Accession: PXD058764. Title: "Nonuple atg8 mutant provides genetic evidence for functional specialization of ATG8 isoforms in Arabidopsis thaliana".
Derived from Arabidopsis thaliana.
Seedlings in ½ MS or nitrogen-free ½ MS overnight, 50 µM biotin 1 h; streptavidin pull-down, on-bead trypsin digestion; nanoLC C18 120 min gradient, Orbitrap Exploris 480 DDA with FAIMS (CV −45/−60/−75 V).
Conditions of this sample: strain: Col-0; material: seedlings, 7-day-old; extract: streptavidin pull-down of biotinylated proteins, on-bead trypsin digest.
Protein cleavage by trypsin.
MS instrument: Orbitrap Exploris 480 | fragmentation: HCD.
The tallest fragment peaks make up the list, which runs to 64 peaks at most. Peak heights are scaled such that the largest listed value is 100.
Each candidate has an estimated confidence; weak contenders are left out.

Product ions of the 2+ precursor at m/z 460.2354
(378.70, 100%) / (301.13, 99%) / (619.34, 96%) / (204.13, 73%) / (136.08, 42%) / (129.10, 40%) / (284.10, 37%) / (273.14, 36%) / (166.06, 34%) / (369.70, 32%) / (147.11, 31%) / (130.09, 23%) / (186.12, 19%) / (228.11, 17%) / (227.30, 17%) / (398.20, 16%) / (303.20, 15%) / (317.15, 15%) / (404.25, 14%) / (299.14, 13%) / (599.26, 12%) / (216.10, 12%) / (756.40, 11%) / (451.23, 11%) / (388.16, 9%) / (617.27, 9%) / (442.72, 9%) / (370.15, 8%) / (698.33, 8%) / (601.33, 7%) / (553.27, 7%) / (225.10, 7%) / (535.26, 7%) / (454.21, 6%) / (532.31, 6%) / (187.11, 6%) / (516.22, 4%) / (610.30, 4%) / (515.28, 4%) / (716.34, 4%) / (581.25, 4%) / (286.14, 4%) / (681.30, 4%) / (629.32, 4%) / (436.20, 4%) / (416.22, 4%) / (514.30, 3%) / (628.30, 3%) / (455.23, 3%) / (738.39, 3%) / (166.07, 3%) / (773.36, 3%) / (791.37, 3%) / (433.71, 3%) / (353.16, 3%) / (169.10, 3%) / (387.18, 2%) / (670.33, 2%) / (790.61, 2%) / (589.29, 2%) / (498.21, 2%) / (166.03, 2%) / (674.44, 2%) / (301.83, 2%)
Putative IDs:
1. YHSQTVGK, very strong, 99%
PTMs: none
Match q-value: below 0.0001
Precursor neutral mass: 918.456 Da
Order taken from the database: none
Fragment assignments: 129.10 [y1-H2O], 130.09 [y1-NH3], 136.08 [Y immonium], 147.11 [y1], 186.12 [y2-H2O], 187.11 [y2-NH3], 204.13 [y2], 216.10 [int SQ], 225.10 [int HS], 273.14 [a2], 299.14 [int SQT-H2O], 301.13 [b2], 303.20 [y3], 317.15 [int SQT], 353.16 [int HSQ], 369.70 [y7-H2O++], 370.15 [b3-H2O], 378.70 [y7++], 388.16 [b3], 404.25 [y4], 416.22 [int SQTV], 451.23 [precursor-H2O++], 454.21 [int HSQT], 498.21 [b4-H2O], 514.30 [y5-H2O], 515.28 [y5-NH3], 516.22 [b4], 532.31 [y5], 599.26 [b5-H2O], 601.33 [y6-H2O], 617.27 [b5], 619.34 [y6], 698.33 [b6-H2O], 716.34 [b6], 738.39 [y7-H2O], 756.40 [y7], 773.36 [b7]